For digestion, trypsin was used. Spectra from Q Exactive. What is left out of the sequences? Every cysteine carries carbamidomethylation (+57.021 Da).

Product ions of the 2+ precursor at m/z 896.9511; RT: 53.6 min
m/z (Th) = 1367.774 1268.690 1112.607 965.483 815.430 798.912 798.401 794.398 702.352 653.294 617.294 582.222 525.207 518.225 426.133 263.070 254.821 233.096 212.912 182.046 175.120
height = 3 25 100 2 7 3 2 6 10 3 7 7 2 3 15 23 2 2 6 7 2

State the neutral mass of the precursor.
Computed: 1791.888 Da. Method: (m/z − 1.00728) × 2.

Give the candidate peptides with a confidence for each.
DM[Oxidation]YVGVPTVIGANGVER
Match confidence: high, 99%

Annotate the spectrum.
175.120 = y1, 263.070 = b2, 426.133 = b3, 518.225 = b5-CH4SO, 525.207 = b4, 582.222 = b5, 617.294 = b6-CH4SO, 702.352 = y7, 798.401 = y8-NH3, 815.430 = y8, 1112.607 = y11, 1268.690 = y13, 1367.774 = y14